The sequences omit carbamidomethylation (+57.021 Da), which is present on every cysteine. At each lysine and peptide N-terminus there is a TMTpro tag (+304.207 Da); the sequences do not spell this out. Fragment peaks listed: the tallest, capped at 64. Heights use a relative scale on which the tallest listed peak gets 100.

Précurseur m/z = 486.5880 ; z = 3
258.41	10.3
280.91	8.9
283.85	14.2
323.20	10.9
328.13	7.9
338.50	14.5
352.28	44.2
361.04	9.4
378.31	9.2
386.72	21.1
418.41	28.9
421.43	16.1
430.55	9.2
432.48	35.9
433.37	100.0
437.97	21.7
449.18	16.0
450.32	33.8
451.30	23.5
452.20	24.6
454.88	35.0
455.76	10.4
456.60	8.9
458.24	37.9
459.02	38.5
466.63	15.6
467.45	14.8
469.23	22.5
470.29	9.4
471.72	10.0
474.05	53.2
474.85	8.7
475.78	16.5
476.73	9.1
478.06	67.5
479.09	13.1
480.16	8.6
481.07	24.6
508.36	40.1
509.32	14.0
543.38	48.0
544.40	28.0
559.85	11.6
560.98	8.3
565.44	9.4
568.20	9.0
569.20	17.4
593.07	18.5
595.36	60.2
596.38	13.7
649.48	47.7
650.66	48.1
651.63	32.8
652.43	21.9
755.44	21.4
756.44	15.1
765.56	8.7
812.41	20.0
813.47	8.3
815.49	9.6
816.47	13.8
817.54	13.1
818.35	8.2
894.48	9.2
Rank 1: THCCSGK, very likely, 95%
Modified residues: only the fixed ones
Calculated monoisotopic mass: 1456.7412 Da
Error: +0.7 ppm
Bond coverage: 5 of 6
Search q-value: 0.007
Neutral mass: 1456.742 Da
Stretches of unproven order: T1-H2
Matched peaks:
b3^2+	352.28
a1 or y4^2+	378.31
b4^2+	432.48
y1-H2O	433.37
y1	451.30
y5^2+	458.24
b5^2+	475.78
y2	508.36
y2 iso1	509.32
b2	543.38
y3	595.36
y3 iso1	596.38
y4	755.44

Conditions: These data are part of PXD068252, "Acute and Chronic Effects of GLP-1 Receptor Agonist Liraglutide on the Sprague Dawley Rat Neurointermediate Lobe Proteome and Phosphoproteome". Species of origin: Rattus norvegicus. Sample conditions: material: neurointermediate lobe of pituitary; strain: Sprague Dawley; fraction: 12. Digested with trypsin. The instrument in this experiment was Orbitrap Fusion Lumos; ions were fragmented by CID. Expect fragment mass errors of up to 0.5 m/z.